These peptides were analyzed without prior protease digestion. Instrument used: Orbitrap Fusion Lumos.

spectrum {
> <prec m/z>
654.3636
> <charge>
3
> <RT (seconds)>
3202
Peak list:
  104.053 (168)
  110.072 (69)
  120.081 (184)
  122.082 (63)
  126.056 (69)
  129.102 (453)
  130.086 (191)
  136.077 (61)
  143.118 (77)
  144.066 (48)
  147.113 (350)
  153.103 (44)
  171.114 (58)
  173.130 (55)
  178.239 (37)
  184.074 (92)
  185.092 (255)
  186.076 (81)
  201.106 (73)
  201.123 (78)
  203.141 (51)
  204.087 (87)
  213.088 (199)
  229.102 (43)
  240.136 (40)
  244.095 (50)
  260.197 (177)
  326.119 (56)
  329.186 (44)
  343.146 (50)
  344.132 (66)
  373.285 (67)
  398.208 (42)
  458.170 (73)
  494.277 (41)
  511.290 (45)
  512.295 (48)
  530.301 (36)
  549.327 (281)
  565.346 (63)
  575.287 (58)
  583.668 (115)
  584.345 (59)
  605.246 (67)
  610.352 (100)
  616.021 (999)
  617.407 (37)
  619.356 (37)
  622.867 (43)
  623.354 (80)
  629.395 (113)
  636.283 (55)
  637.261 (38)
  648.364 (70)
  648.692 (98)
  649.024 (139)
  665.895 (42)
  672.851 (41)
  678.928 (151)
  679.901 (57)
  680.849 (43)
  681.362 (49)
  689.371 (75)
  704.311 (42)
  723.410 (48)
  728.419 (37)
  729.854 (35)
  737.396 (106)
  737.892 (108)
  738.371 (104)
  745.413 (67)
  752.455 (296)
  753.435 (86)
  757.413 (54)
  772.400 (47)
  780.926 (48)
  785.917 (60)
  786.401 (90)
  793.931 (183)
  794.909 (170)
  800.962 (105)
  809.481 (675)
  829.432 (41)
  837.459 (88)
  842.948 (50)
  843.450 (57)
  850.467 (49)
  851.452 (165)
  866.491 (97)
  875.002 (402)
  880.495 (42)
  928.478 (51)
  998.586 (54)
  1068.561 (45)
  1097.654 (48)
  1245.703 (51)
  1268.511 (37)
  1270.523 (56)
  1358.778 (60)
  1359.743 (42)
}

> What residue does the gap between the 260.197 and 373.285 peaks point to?
The peaks are 113.088 apart, matching leucine or isoleucine (L/I) with residue mass 113.084.

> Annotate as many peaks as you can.
y1 147.113
y2 260.197
y3 373.285
y5 617.407
y9²⁺ 565.346
y10²⁺ 629.395
y11²⁺ 678.928
y12²⁺ 752.455
y13²⁺ 809.481
y14²⁺ 875.002
y14³⁺ 583.668
y15³⁺ 616.021
b2 213.088
b3 344.132
b4 458.170
b5 605.246
b6 704.311
b11²⁺ 672.851
b12²⁺ 738.371
b13²⁺ 794.909
b14²⁺ 851.452
y1-H2O 129.102
y1-NH3 130.086
y7-NH3 843.450
y13-NH3²⁺ 800.962
y14-NH3²⁺ 866.491
b3-H2O 326.119
b12-NH3²⁺ 729.854
b13-H2O²⁺ 785.917
b13-NH3²⁺ 786.401
b14-NH3²⁺ 842.948
a2 185.092
precursor-H2O³⁺ 648.364
precursor-NH3³⁺ 648.692
internal PM-CO 201.106
internal PM 229.102
internal NE 244.095
internal PMN 343.146
Imm-M 104.053
Imm-F 120.081
precursor-NH3³⁺ iso1 649.024

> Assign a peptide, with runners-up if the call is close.
DPMNFVKRLNEMLLIK, 99%